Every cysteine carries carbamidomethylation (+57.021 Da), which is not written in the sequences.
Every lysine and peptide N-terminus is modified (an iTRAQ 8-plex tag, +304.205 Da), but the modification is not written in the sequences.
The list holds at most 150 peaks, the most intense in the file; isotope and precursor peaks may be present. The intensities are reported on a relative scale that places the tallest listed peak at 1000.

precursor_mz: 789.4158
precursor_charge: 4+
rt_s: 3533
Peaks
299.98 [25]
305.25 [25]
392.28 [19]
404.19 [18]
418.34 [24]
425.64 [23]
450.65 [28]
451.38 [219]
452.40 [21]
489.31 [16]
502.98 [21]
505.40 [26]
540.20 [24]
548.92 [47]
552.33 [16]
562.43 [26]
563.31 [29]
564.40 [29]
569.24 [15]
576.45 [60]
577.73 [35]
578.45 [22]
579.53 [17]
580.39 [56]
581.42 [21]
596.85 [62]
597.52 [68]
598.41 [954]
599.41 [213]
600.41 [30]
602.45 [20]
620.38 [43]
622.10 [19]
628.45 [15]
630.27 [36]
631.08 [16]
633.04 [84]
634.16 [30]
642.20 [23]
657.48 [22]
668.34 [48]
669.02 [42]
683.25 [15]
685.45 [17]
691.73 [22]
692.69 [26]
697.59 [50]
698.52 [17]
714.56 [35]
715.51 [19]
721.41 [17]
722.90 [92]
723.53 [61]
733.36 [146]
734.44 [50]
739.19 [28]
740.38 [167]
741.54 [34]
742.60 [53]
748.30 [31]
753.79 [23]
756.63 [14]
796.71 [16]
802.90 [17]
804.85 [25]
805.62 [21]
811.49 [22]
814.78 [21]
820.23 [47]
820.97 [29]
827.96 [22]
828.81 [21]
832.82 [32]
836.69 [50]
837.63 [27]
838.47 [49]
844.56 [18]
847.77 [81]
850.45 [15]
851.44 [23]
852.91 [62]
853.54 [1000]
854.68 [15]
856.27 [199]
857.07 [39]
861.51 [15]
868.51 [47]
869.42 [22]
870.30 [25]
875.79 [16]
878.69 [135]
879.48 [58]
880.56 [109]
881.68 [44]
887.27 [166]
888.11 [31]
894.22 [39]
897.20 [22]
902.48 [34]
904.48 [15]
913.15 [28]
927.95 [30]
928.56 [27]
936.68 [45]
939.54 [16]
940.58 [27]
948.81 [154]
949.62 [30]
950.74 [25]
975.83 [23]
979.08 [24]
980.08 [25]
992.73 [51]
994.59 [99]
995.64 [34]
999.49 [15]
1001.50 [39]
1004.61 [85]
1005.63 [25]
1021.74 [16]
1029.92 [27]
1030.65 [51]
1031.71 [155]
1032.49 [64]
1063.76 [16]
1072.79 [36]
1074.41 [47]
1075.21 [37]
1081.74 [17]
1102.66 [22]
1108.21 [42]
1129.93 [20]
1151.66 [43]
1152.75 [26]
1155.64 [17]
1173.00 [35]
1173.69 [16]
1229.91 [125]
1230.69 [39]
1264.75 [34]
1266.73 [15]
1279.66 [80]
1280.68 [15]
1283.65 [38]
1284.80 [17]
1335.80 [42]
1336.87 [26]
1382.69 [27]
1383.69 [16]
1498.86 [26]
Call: SLDLFNCEVTNLNAYRENVFK, 0.99
Modified residues: only the fixed ones
Calculated mass: 3153.6378 Da
Precursor mass error: -1.2 ppm
Explained intensity: 35%
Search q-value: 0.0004
Protein match: Acidic leucine-rich nuclear phosphoprotein 32 family member A (Anp32a, P49911)
Position in protein: 117-137
Stretches of unproven order: S1-L2, L4-F5, C7-E8, T10-L12, N13-A14, Y15-R16
What each peak is: {"598.41": "y2", "451.38": "y1", "599.41": "y2 isotope", "856.27": "b12++", "887.27": "y12++", "948.81": "b14++", "733.36": "b10-H2O++ or b4", "1229.91": "b18++", "880.56": "b5", "994.59": "b6", "722.90": "y9++", "580.39": "y2-H2O", "881.68": "b5 isotope", "620.38": "b3", "1283.65": "b8", "995.64": "b6 isotope", "940.58": "y5", "1382.69": "b9", "505.40": "b2", "811.49": "y4", "452.40": "y1 isotope", "1284.80": "b8 isotope", "1383.69": "b9 isotope"}

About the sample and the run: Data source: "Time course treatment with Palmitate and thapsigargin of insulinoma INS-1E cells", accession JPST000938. Species sampled: Rattus rattus. Rat INS-1E insulinoma cells were treated with palmitate or thapsigargin over a time course (0, 4, 16, 24 h) in biological duplicate, each set labelled with iTRAQ 8-plex. The study maps the beta-cell proteome response to lipotoxicity and ER stress. The sample: material: INS-1E insulinoma cells; strain: INS-1E. Enzyme used for proteolysis: trypsin. Spectra were recorded on LTQ Orbitrap Velos using CID fragmentation. Expect fragment mass errors of up to 0.5 m/z.